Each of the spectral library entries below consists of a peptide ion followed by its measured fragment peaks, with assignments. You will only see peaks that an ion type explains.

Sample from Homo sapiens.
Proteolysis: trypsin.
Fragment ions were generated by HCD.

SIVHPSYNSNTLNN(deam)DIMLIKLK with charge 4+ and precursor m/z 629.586
pk 110.071 444 [Imm-H]
pk 129.102 439 [y(1)-H2O]
pk 136.076 179 [Imm-Y]
pk 147.113 176 [y(1)]
pk 173.128 999 [a(2)]
pk 201.123 329 [b(2)]
pk 202.082 110 [internal NS]
pk 237.134 256 [internal VH]
pk 242.186 137 [y(2)-H2O]
pk 260.197 225 [y(2)]
pk 345.103 239 [internal NN(deam)D]
pk 358.216 66 [internal IML]
pk 388.291 382 [y(3)]
pk 409.255 110 [a(4)]
pk 437.250 378 [b(4)]
pk 458.188 78 [internal LNN(deam)D]
pk 462.198 87 [internal PSYN]
pk 468.355 65 [internal LIKL]
pk 501.375 366 [y(4)]
pk 544.823 109 [y(9)(2+)]
pk 592.278 72 [b(11)-NH3(2+)]
pk 601.844 303 [y(10)(2+)]
pk 614.459 454 [y(5)]
pk 658.385 146 [y(11)(2+)]
pk 745.499 540 [y(6)]
pk 766.382 89 [b(7)-H2O]
pk 784.397 182 [b(7)]
pk 820.868 80 [b(15)-NH3(2+)]
pk 858.584 161 [y(7)]
pk 898.441 267 [b(8)]
pk 967.461 106 [b(9)-H2O]
pk 973.610 169 [y(8)]
pk 985.472 142 [b(9)]
pk 1088.638 196 [y(9)]
pk 1099.515 95 [b(10)]
pk 1202.681 311 [y(10)]
Chance of being right: 98%